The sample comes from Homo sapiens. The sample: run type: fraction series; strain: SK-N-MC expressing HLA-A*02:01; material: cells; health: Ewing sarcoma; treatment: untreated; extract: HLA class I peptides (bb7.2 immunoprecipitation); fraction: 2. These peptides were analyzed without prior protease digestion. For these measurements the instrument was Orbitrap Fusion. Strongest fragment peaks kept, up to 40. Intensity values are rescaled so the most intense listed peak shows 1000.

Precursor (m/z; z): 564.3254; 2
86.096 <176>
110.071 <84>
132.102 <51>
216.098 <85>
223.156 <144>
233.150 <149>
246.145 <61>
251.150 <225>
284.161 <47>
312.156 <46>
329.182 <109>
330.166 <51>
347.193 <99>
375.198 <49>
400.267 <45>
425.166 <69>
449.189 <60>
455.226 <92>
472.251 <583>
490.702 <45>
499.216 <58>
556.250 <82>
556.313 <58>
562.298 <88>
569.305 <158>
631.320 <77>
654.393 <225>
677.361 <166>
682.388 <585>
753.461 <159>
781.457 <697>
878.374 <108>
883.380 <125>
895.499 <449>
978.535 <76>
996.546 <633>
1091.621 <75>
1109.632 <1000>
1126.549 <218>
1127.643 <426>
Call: RLSDPIVNTL
ID confidence: firm, 99%
PTMs: none | Calculated mass: 1126.6346 Da | Precursor mass error: +1.4 ppm | Share of listed intensity explained: 62% | Bonds covered: 6 of 9 | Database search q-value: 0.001 | Species: Homo sapiens | Precursor neutral mass: 1126.636 Da
Peaks accounted for: 132.102 y1 +L | 233.150 y2 +T | 347.193 y3 +N | 472.251 b4 | 569.305 b5 +P | 682.388 b6 +I | 781.457 b7 +V | 895.499 b8 +N | 996.546 b9 +T | 329.182 y3-18 | 330.166 y3-17 | 455.226 b4-17 | 978.535 b9-18 | 654.393 a6 | 753.461 a7 | 1127.643 precursor | 216.098 NT internal | 86.096 immonium L/I